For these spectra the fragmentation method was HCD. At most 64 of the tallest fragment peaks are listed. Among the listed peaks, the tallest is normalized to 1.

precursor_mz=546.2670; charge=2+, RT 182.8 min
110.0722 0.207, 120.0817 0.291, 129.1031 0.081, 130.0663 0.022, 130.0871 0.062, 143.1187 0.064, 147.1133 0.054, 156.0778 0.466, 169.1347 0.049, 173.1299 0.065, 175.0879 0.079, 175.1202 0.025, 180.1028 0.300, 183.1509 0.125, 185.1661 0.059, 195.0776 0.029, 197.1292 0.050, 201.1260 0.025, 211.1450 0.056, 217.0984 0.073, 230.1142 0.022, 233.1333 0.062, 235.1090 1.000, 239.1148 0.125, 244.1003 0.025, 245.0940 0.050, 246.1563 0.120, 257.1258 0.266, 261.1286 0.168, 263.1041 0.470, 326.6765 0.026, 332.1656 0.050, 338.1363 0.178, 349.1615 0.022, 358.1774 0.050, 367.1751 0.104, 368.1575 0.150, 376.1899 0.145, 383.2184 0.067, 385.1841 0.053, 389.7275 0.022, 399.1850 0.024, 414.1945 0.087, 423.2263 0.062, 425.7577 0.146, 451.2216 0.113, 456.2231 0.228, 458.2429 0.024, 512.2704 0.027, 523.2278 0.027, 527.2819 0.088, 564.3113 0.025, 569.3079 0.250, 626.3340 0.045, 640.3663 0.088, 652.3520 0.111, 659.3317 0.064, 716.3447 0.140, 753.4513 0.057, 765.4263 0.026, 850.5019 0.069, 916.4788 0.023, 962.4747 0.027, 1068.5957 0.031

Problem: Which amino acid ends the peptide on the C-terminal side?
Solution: The residue is histidine (H).

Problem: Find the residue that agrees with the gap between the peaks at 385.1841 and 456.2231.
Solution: That is a gap of 71.0390, so it matches alanine (A) (residue mass 71.0371).

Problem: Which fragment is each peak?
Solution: imm. H 110.0722 | imm. F 120.0817 | y1 156.0778 | internal-QT 230.1142 | internal-LM[Oxidation]-CO 233.1333 | a2 235.1090 | y2-H2O 239.1148 | b2-H2O 245.0940 | y2 257.1258 | internal-LM[Oxidation] 261.1286 | b2 263.1041 | internal-M[Oxidation]LA 332.1656 | b3-H2O 358.1774 | y3-H2O 367.1751 | y3-NH3 368.1575 | b3 376.1899 | y3 385.1841 | y4 456.2231 | b4 523.2278 | y5 569.3079 | y6 716.3447 | y7-CH4SO 765.4263

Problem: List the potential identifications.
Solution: {"DFLM[Oxidation]LAQTH": "confident"}

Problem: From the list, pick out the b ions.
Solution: b2, b3 and b4.